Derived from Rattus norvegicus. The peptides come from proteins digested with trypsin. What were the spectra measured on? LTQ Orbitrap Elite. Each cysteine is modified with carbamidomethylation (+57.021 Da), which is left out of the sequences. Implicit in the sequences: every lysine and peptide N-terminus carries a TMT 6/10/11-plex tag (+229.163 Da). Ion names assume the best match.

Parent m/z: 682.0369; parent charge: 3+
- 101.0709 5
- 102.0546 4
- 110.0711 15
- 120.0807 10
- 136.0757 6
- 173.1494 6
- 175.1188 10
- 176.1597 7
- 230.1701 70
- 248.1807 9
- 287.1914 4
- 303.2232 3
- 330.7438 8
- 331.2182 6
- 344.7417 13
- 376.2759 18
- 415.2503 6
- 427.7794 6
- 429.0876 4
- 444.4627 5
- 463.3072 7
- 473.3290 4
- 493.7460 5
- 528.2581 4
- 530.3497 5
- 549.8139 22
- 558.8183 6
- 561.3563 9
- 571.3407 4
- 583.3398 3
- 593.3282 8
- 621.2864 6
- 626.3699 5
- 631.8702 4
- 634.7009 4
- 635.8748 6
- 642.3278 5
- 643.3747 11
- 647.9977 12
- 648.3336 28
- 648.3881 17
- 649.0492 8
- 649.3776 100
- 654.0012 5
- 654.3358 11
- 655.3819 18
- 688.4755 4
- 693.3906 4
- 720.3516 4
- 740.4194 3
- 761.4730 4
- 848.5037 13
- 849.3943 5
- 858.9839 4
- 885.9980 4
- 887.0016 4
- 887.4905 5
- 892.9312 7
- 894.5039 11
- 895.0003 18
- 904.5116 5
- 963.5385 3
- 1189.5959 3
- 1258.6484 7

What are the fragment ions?
101.0709 = imm. Q, 102.0546 = imm. E, 230.1701 = cleaved tag, 303.2232 = a1, 331.2182 = b1, 344.7417 = b2++, 376.2759 = y1, 427.7794 = b4-H3PO4++, 549.8139 = b6-H3PO4++, 561.3563 = y3, 593.3282 = b7-H3PO4++, 621.2864 = y9-H2O++, 648.3881 = y4, 649.3776 = p-H3PO4+++, 688.4755 = b2, 693.3906 = b9-H3PO4++, 761.4730 = y5, 848.5037 = y6, 963.5385 = y7, 1258.6484 = y10-H3PO4

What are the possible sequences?
TKPS(ph)EDSLSGQK (99%)

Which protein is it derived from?
FMR1 autosomal homolog 2 (Fxr2, A0A8J8YNR6), residues 707 to 718; the same sequence is also encoded elsewhere (other genes: 1).

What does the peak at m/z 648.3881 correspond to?
m/z 648.3881 = y4; the last 4 residues (SGQK), charge 1+.

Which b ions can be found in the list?
b1 and b2.

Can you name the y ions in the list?
y1, y3, y4, y5, y6 and y7.